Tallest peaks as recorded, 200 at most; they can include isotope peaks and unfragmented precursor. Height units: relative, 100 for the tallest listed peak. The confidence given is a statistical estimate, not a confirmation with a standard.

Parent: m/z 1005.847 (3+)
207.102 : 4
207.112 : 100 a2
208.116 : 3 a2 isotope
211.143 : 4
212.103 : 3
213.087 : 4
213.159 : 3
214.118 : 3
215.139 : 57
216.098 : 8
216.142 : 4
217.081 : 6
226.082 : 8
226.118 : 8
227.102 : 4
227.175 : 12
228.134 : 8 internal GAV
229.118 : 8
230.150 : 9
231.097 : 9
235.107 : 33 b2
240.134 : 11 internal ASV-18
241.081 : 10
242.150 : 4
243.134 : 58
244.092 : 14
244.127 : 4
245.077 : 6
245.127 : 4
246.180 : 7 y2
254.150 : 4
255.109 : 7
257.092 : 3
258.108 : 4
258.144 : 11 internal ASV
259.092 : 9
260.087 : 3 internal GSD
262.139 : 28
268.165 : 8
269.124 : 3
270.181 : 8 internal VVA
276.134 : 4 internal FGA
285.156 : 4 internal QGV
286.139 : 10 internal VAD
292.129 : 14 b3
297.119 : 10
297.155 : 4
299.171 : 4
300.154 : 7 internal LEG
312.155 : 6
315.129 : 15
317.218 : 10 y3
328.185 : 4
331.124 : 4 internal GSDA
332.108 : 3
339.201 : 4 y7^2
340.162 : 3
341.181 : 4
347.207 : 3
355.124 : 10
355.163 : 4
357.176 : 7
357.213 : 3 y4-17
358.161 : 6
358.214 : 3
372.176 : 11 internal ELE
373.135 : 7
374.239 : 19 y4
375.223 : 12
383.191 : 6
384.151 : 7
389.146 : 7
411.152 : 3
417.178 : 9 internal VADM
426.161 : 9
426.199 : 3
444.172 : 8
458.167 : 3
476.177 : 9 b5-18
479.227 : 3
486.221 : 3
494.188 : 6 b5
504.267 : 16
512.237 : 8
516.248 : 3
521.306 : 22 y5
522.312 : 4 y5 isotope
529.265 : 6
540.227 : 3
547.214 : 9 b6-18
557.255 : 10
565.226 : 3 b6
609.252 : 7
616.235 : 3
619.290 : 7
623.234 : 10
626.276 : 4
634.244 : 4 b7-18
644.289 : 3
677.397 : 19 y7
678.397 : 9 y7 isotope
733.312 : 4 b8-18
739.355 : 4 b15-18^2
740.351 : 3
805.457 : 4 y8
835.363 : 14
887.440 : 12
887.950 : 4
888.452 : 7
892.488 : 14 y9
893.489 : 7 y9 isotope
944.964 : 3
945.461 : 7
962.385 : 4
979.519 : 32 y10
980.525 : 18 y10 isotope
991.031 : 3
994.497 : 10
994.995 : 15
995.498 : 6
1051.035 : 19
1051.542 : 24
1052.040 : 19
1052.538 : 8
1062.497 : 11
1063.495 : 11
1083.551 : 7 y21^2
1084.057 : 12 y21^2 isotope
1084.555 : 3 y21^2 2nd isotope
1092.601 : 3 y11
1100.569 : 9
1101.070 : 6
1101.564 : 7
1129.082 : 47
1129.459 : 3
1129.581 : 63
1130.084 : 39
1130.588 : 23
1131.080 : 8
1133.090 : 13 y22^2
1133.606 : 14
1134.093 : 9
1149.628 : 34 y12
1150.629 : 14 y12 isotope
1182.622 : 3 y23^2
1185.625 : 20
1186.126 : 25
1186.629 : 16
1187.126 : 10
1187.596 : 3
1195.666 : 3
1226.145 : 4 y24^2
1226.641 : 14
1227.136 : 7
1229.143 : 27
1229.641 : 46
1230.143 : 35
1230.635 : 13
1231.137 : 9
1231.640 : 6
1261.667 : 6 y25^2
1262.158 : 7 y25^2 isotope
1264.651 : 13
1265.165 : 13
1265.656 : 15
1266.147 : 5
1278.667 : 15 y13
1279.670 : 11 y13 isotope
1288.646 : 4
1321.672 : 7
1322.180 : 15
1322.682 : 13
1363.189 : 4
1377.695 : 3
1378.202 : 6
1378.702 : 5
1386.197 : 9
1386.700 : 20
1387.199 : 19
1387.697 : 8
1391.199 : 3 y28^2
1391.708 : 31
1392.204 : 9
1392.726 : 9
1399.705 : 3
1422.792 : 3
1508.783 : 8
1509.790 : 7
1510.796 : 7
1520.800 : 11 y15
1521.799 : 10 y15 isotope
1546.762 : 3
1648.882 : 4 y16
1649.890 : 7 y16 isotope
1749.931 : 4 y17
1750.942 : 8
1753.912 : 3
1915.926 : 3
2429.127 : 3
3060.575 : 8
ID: SFGSDASVVADMVTKELEGLSSQGVFGAVK
ID confidence: fairly confident
Chemical formula: C131H211N33O46S | Theoretical neutral mass: 3014.4907 Da | Bonds covered: 21 of 29 | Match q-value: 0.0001 | Protein match: beta-N-acetylhexosaminidase (nagZ, C7G6M3) | Protein positions: 245-274 | Taxon: Roseburia intestinalis | Precursor neutral mass: 3014.519 Da | Residues the ladder does not order: S1-F2, S4-D5, A10-V13, E16-L17, G24-V25, V29-K30

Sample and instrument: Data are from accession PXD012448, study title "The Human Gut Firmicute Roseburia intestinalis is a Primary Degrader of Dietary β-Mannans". The analysed material came from Roseburia intestinalis L1-82. Sample conditions: strain: L1-82; genome: PRJNA30005; medium: YCFA with 0.5% glucose; time: mid-exponential phase. The peptides come from proteins digested with trypsin. The instrument was Q Exactive, and the fragmentation method was HCD.